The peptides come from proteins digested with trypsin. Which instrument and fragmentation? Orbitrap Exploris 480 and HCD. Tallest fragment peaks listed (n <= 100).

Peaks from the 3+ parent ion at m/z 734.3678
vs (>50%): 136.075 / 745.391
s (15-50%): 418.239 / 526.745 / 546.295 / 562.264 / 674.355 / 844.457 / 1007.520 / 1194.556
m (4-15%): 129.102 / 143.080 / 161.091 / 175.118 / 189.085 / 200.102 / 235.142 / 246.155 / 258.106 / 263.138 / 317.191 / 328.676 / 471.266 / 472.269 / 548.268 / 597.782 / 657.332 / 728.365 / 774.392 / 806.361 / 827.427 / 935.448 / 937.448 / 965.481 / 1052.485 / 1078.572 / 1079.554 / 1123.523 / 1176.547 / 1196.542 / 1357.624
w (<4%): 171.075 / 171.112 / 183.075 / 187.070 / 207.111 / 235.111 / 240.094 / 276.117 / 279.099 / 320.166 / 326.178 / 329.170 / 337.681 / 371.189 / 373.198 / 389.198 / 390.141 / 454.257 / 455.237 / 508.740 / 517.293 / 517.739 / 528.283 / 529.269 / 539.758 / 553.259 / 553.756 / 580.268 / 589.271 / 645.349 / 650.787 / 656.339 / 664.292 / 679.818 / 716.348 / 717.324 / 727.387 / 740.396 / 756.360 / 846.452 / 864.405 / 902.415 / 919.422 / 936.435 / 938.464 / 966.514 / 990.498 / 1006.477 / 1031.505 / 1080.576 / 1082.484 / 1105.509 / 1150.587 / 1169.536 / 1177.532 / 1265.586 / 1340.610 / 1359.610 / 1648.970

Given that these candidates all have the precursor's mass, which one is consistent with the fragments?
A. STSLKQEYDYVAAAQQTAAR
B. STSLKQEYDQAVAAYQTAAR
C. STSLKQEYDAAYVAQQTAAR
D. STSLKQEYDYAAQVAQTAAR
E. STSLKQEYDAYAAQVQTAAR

Answer C: STSLKQEYDAAYVAQQTAAR.

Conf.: 0.99
Peak assignments: Y immonium at 136.075 | int AA at 143.080 | a2 at 161.091 | b2-H2O at 171.075 | int VA at 171.112 | y1 at 175.118 | int DA at 187.070 | b2 at 189.085 | int AQ at 200.102 | int YV-CO at 235.142 | y2 at 246.155 | b3-H2O at 258.106 | int YV at 263.138 | b3 at 276.117 | y3 at 317.191 | y6-H2O^2+ at 328.676 | y6-NH3^2+ at 329.170 | y6^2+ at 337.681 | b4-H2O at 371.189 | y7^2+ at 373.198 | b4 at 389.198 | y4 at 418.239 | b5 at 517.293 | b9-H2O^2+ at 517.739 | b9^2+ at 526.745 | y5-H2O at 528.283 | y5-NH3 at 529.269 | y5 at 546.295 | b10-H2O^2+ at 553.259 | b10-NH3^2+ at 553.756 | b10^2+ at 562.264 | b11-NH3^2+ at 589.271 | b11^2+ at 597.782 | b6 at 645.349 | y6-H2O at 656.339 | y6-NH3 at 657.332 | y6 at 674.355 | y7-H2O at 727.387 | p-H2O^3+ at 728.365 | y7 at 745.391 | b7 at 774.392 | y8-NH3 at 827.427 | y8 at 844.457 | b8 at 937.448 | y9-NH3 at 990.498 | y9 at 1007.520 | b9 at 1052.485 | b10-H2O at 1105.509 | b10 at 1123.523 | b11-H2O at 1176.547 | b11-NH3 at 1177.532 | b11 at 1194.556 | b12 at 1357.624